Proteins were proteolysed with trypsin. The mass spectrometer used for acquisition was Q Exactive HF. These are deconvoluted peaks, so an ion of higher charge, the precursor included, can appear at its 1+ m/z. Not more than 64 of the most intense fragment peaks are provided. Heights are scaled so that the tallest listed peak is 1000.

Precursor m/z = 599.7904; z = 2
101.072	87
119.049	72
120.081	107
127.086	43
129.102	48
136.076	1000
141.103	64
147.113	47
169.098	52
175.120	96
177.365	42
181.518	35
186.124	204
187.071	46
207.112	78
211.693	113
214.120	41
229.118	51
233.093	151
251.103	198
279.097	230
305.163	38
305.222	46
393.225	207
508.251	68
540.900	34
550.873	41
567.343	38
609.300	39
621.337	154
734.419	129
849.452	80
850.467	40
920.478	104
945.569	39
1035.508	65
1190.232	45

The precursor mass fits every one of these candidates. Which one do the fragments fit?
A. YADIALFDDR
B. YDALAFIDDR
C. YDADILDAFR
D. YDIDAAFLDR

C

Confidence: 99%
Peak annotations: y1 = 175.120 | y3 = 393.225 | y4 = 508.251 | y5 = 621.337 | y6 = 734.419 | y7 = 849.452 | y8 = 920.478 | y9 = 1035.508 | b2 = 279.097 | y2-NH3 = 305.163 | a2 = 251.103 | int DA = 187.071 | int DI = 229.118 | Imm-F = 120.081 | Imm-Y = 136.076